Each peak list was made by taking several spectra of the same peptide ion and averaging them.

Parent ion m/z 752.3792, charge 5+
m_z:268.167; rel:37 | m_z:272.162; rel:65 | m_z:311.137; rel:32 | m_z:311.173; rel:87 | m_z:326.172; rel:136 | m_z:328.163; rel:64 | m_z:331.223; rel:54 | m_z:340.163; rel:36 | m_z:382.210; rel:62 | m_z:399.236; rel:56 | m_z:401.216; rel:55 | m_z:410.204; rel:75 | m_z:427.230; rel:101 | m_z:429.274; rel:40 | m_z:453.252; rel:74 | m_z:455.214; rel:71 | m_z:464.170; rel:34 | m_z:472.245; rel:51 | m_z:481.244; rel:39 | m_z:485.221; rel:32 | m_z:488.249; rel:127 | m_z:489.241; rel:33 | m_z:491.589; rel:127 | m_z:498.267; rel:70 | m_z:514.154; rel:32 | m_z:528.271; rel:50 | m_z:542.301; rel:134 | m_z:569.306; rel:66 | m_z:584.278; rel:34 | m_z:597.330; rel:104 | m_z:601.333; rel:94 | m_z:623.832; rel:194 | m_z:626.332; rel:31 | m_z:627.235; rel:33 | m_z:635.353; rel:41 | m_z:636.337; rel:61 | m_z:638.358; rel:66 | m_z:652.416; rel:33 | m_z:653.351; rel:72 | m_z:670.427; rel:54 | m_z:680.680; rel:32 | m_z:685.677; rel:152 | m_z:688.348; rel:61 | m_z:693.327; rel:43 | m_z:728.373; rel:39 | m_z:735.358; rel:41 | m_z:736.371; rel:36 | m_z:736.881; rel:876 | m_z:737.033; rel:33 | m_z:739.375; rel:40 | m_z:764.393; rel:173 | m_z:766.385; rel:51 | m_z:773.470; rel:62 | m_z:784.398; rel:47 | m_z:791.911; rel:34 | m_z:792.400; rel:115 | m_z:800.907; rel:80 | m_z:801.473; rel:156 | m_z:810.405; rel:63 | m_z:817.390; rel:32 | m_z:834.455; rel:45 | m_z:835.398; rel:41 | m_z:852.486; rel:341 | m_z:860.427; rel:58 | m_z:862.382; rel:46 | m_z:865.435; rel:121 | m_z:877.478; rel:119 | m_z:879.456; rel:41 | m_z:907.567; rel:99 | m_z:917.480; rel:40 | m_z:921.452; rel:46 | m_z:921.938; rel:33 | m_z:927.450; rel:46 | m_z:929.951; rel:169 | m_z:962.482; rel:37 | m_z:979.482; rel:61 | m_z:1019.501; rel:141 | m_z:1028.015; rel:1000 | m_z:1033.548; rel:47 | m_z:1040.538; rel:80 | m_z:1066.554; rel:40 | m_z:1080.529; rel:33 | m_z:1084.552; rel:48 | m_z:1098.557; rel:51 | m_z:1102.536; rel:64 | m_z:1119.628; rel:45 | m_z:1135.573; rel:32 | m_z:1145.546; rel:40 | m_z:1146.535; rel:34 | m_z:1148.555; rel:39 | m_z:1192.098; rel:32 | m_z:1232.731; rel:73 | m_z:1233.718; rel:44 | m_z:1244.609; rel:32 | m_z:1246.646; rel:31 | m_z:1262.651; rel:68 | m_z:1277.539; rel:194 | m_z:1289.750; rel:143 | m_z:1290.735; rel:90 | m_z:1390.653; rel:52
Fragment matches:
331.22 y2 +RR
542.30 y9++
1246.65 y10 +Y
623.83 y10++
688.35 y11++ +E
736.88 y12++ +P
491.59 y12+++
800.91 y13++ +Q
865.44 y14++ +E
929.95 y15++ +E
979.48 y16++ +V
1028.02 y17++ +P
685.68 y17+++
1084.55 y18++ +I
328.16 b4
427.23 b5 +V
498.27 b6 +A
569.31 b7 +A
626.33 b8 +G
784.40 b10 +TG
1098.56 b13 +ISN
399.24 y6-H2O++
1066.55 y9-NH3
728.37 y12-NH3++
791.91 y13-H2O++
792.40 y13-NH3++
1019.50 y17-NH3++
311.14 b4-NH3
410.20 b5-NH3
481.24 b6-NH3
766.39 b10-H2O
272.16 internal TGI
326.17 internal PVE
382.21 internal PGNL
455.21 internal PVEE
528.27 internal ELER
Assignment: GGVNVAAGTGISNYIN[Deamidated]TIPVEEQPEYPGNLELERR
Chance of being right: 0.60
Other candidates: GGVNVAAGTGISN[Deamidated]YINTIPVEEQPEYPGNLELERR, probability 0.35
The doubt is over which residue is modified.
Protein's organism: Escherichia coli

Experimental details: The sample derives from Escherichia coli. Fragmentation used: HCD.